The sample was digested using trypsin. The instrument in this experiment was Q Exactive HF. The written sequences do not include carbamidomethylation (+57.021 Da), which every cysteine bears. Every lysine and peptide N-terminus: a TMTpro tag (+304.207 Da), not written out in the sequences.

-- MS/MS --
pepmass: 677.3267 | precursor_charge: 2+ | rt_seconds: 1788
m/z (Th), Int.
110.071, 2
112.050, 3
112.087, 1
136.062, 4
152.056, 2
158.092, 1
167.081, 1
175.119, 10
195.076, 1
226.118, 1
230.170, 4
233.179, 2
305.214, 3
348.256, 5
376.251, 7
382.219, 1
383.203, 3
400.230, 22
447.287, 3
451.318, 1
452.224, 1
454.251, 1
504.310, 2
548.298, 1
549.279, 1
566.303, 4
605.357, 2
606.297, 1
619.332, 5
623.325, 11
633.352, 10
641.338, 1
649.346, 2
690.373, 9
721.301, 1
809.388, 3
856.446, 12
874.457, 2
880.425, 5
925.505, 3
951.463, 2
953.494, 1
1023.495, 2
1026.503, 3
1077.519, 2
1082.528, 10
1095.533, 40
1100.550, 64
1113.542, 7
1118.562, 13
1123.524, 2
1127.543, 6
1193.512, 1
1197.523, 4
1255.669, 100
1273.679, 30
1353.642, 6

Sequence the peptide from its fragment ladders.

The precursor sits at m/z 677.3267 with charge 2+, so the neutral mass is 1352.639 Da.

The y series is read from the C-terminus and starts from water plus a proton (19.018):
y1 175.119: +156.101 = R
y3 400.230: +225.111 = tentatively P + Q, order unknown
y? 721.301: +321.071 = a gap (residues unknown)
Interval from the last y ion to the full peptide (MH+): 632.35 = a gap (residues unknown)

The b ions, taken from the N-terminus, build up from a proton (1.007):
b1 376.251: +375.244 = A with the terminal +304.21
b2 447.287: +71.036 = A
b3 504.310: +57.023 = G
b4 633.352: +129.042 = E
b5 690.373: +57.021 = G

Between the cleavages of b 690.373 and y 400.230, by the precursor mass: 264.05 = a gap (residues unknown)

Together the steps give AAGEG[264.05 Da][225.111 Da]R, with each open stretch written as its mass.

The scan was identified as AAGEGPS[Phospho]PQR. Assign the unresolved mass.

PS[Phospho] accounts for the 264.05 gap (calc. 264.051).
PQ accounts for the 225.111 gap (calc. 225.111).
Whole peptide: calculated 1352.641 Da, measured 1352.639.

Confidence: 99%
Interpreted peaks: 112.087 [imm. R-NH3]; 158.092 [y1-NH3]; 175.119 [y1]; 305.214 [cleaved tag]; 348.256 [a1]; 376.251 [b1]; 382.219 [y3-H2O]; 383.203 [y3-NH3]; 400.230 [y3]; 447.287 [b2]; 504.310 [b3]; 566.303 [y5-H3PO4]; 605.357 [a4]; 623.325 [y6-H3PO4]; 633.352 [b4]; 690.373 [b5]; 721.301 [y6]; 809.388 [y8-H3PO4]; 856.446 [b7-H3PO4]; 880.425 [y9-H3PO4]; 953.494 [b8-H3PO4]; 1353.642 [precursor]